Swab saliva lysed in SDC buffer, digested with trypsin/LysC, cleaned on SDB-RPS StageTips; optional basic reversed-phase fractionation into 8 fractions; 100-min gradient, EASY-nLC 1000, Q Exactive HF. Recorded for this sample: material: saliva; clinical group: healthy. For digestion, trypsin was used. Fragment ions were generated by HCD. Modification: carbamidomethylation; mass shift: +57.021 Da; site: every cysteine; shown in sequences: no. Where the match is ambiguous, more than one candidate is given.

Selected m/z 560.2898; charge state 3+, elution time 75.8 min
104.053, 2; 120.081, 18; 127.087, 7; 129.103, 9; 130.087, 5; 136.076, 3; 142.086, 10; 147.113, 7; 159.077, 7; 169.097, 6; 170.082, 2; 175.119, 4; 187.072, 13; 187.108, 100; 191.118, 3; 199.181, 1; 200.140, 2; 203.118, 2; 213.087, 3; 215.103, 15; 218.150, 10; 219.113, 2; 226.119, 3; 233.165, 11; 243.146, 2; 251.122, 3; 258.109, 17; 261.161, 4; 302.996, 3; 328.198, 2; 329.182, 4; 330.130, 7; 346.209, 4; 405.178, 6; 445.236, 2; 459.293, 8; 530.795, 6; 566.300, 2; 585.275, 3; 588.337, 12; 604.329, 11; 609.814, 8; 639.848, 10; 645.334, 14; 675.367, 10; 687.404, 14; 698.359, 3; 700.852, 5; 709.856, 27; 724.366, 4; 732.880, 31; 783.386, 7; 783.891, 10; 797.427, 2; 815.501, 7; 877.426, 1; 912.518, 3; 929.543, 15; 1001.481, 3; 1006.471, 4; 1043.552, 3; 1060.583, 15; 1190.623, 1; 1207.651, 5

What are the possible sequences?
DVDAAFMNKVELQAK (near certain, 99%)

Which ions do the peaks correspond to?
Imm-M at 104.053; Imm-F at 120.081; y1-H2O+ at 129.103; y1-NH3+ at 130.087; y1+ at 147.113; internal-DA-CO at 159.077; internal-DA at 187.072; a2+ at 187.108; internal-AF-CO at 191.118; y2-H2O+ at 200.140; b2+ at 215.103; y2+ at 218.150; internal-AF at 219.113; internal-NK at 243.146; internal-DAA at 258.109; y3-H2O+ at 328.198; y3-NH3+ at 329.182; b3+ at 330.130; y3+ at 346.209; internal-DAAF at 405.178; y4+ at 459.293; y9++ at 530.795; y5+ at 588.337; y10++ at 604.329; y11++ at 639.848; y12++ at 675.367; y6+ at 687.404; y13-NH3++ at 724.366; y13++ at 732.880; y7+ at 815.501; y8-NH3+ at 912.518; y8+ at 929.543; y9-NH3+ at 1043.552; y9+ at 1060.583; y10-NH3+ at 1190.623; y10+ at 1207.651

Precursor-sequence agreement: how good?
That is an error of +4.7 ppm, since the calculated m/z is 560.2871.